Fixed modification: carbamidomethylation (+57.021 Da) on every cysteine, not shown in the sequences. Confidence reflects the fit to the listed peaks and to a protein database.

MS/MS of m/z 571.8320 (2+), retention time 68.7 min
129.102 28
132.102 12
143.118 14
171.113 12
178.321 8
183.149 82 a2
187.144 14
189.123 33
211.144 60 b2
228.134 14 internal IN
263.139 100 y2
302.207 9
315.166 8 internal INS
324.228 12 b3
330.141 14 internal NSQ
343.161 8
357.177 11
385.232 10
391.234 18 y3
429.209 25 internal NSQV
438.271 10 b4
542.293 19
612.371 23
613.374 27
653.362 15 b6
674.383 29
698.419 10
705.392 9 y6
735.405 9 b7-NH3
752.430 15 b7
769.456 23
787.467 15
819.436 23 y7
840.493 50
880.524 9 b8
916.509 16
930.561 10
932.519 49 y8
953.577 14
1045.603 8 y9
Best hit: PIINSQVKPF
Match confidence: 99%
Modified residues: none; Formula: C54H87N13O14; Explained intensity: 55%; Backbone bonds with an ion: 7 of 9; Cleavage: one end was not made by the enzyme; Residues whose order the peaks leave open: S5-Q6, P9-F10

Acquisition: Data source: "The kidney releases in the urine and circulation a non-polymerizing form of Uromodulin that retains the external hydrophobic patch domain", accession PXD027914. Sample details: organism: Homo sapiens; method: Orbitrap Fusion Lumos, trypsin digest, EThcD. Protease for the digest: trypsin. Spectra were acquired by HCD fragmentation.